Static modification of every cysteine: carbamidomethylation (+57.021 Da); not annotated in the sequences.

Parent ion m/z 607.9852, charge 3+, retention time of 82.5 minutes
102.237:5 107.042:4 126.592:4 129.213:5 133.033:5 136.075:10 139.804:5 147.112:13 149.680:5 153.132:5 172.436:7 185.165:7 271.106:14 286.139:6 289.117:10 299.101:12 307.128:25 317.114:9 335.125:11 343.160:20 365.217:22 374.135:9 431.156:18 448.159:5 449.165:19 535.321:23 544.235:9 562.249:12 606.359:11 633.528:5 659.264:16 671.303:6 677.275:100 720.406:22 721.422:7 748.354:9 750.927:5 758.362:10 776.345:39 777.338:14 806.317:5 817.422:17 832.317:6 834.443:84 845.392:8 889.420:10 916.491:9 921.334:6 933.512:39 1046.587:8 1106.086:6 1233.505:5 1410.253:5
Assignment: [Acetyl]-EYGGLDVLVNNAGIAFK (confidence 0.99)
Elemental formula: C83H128N20O26
Monoisotopic mass: 1820.9309 Da
Mass error: +1.6 ppm
Explained intensity: 75%
Protein: Carbonyl reductase [NADPH] 1 (CBR1, P16152)
Residues: 80-96
Marked peaks:
147.11 → y1
365.22 → y3
535.32 → y5
606.36 → y6
720.41 → y7
834.44 → y8
933.51 → y9
1046.59 → y10
335.13 → b2
449.17 → b4
562.25 → b5
677.28 → b6
776.35 → b7
889.42 → b8
817.42 → y8-NH3
916.49 → y9-NH3
317.11 → b2-H2O
374.14 → b3-H2O
431.16 → b4-H2O
544.24 → b5-H2O
659.26 → b6-H2O
307.13 → a2
286.14 → internal GLD
343.16 → internal GGLD
136.08 → imm. Y

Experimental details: Source organism: Homo sapiens. Protease for the digest: trypsin. Note that fragmentation was by HCD.